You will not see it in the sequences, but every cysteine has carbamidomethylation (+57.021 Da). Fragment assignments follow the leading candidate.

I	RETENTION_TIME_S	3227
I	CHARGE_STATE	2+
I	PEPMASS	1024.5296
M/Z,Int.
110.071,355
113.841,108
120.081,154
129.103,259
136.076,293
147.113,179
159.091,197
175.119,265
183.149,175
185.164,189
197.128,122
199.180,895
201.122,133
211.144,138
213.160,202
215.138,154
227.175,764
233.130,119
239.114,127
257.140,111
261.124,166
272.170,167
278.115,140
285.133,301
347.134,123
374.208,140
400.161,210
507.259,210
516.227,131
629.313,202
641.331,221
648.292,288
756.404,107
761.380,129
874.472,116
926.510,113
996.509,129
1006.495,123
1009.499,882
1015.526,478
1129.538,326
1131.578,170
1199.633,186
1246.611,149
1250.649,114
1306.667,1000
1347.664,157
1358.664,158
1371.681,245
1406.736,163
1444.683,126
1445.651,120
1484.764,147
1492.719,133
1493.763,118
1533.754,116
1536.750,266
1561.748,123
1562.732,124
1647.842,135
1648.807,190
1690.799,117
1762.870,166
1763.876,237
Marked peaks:
147.11 y1
507.26 y4
1009.50 y8
1306.67 y11
1492.72 y13
227.18 b2
129.10 y1-H2O
1690.80 y15-H2O
199.18 a2
1015.53 prec-H2O++
136.08 imm(Y)
Potential peptides:
  ILIDTGEPSIPEYISCLK - 90%
Monoisotopic mass: 2047.0547 Da; Error: -4.9 ppm; Intensity explained: 37%; Backbone bonds with an ion: 6 of 17; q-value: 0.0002; From protein: Endoribonuclease LACTB2 (LACTB2, Q1LZ83); Species: Bos taurus; Order not fixed by the main ion series: I3-T5, G6-E7, P8-I10, P11-I14, S15-L17

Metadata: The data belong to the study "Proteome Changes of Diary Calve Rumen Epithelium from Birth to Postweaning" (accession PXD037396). The sample is from Bos taurus. Conditions of this sample: strain: Holstein; material: rumen epithelium. Proteins were subjected to digestion with trypsin. The spectra come from Q Exactive HF, and fragmentation was by HCD.